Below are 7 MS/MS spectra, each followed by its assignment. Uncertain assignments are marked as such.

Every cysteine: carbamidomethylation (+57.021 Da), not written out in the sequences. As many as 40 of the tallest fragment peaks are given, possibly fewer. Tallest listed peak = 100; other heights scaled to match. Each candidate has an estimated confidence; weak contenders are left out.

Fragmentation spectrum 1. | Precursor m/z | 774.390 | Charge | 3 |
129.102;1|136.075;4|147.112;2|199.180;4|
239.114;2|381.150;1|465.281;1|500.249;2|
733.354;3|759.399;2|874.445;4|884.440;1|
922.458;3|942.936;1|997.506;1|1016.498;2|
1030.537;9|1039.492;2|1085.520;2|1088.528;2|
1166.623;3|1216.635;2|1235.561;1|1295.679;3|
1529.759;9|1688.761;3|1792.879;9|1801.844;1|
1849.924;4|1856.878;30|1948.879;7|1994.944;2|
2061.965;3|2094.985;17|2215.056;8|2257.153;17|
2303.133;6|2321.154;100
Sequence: IITHPNFNGNTLDNDIM[Oxidation]LIK with a sodium ion in place of a proton (+21.982 Da); the site is not settled (uncertain)
Explained peaks: 129.10 [y1-H2O] | 147.11 [y1] | 199.18 [a2] | 465.28 [b4] | 1039.49 [y18-NH3(2+)] | 1688.76 [b15] | 1792.88 [y16-CH4SO] | 1801.84 [b16] | 1856.88 [y16] | 1948.88 [b17] | 2061.97 [b18] | 2094.99 [y18] | 2321.15 [prec]

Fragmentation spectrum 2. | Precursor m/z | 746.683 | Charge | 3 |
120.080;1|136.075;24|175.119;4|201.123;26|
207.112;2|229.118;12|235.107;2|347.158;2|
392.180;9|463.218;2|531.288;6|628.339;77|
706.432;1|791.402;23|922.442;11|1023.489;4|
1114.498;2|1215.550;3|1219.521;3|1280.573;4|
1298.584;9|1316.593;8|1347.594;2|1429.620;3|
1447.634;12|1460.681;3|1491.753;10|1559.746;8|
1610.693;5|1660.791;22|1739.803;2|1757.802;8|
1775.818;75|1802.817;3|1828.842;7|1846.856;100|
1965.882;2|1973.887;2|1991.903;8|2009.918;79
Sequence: unidentified

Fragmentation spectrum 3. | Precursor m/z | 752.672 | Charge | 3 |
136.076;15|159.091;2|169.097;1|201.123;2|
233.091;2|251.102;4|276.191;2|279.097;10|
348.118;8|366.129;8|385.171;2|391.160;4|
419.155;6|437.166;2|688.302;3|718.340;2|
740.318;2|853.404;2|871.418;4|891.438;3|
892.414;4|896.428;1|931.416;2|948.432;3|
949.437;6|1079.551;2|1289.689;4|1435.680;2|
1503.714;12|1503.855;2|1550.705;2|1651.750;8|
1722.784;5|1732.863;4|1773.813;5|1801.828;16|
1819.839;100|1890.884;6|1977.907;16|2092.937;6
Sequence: unidentified

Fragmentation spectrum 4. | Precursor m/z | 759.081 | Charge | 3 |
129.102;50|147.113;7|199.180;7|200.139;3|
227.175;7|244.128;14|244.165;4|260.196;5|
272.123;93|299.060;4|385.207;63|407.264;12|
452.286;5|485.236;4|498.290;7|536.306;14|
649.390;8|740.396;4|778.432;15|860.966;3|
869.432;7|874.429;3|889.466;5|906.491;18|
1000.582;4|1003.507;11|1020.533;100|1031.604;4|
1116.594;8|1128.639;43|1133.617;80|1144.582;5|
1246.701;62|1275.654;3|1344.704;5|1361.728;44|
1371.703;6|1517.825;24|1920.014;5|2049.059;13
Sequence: unidentified

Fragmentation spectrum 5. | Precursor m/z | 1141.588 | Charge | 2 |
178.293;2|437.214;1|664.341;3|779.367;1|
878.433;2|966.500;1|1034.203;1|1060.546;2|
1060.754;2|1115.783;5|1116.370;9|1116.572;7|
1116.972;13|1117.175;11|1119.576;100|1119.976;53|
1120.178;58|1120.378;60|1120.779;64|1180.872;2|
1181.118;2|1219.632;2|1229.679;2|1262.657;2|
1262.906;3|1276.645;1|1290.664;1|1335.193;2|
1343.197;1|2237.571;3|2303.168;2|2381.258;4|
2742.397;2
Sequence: none found

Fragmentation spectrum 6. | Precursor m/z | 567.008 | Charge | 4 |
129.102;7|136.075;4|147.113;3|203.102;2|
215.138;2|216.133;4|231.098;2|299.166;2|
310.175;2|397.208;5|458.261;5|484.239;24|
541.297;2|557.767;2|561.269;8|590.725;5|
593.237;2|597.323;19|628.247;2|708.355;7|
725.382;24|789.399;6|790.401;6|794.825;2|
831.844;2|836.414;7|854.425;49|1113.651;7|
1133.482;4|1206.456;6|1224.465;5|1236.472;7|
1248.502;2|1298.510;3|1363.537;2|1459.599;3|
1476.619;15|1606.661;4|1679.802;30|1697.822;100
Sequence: SKELTTEIDNNIEQISSYK with an iron(III) ion in place of three protons (+52.911 Da) (unlocalised) (probable)
Explained peaks: 129.10 [y1-H2O] | 136.08 [immonium Y] | 147.11 [y1] | 203.10 [int(TT)] | 215.14 [int(LT)] | 216.13 [b2] | 231.10 [int(TE)] | 299.17 [y5(2+)] | 310.18 [y2] | 397.21 [y3] | 458.26 [b4] | 484.24 [y4] | 541.30 [b5-H2O] | 597.32 [y5] | 708.36 [y6-NH3] | 725.38 [y6] | 789.40 [b7] | 794.83 [y13-NH3(2+)] | 836.41 [y7-H2O] | 854.43 [y7] | 1298.51 [b11] | 1363.54 [y11] | 1459.60 [y12-NH3] | 1476.62 [y12]

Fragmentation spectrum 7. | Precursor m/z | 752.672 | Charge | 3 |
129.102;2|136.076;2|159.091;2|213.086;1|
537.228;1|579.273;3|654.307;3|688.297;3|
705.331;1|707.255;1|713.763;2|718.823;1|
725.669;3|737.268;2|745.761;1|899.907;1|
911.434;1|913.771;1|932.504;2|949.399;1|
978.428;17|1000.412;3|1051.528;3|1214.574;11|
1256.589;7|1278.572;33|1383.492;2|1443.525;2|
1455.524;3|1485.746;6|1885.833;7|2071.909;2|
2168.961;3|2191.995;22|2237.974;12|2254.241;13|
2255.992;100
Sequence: SPWSNKYDPPLEDGAM[Oxidation]PSAR, carrying a sodium ion in place of a proton (+21.982 Da) at an undetermined site (uncertain)
Explained peaks: 136.08 [immonium Y] | 159.09 [immonium W] | 654.31 [b11(2+)] | 705.33 [y7] | 718.82 [b12(2+)] | 899.91 [y16(2+)] | 949.40 [y9] | 1000.41 [b8] | 1256.59 [y12] | 1885.83 [y17] | 2071.91 [y18] | 2168.96 [y19] | 2255.99 [prec]

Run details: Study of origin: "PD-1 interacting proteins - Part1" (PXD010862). Organism: Mus musculus. The study identifies proteins interacting with the coinhibitory receptor PD-1 in primary mouse CD4+ effector T cells by affinity purification of endogenously Twin-Strep-tagged PD-1 followed by mass spectrometry. Cells from PD-1-OST knock-in mice and from wild-type control mice were left unstimulated or treated with pervanadate for 2, 5 or 15 min, in three independent biological replicates. The proteins were cleaved with trypsin. Data acquired on Orbitrap Fusion Lumos. Processing: isotope clusters collapsed and converted to charge 1; other peaks left as measured.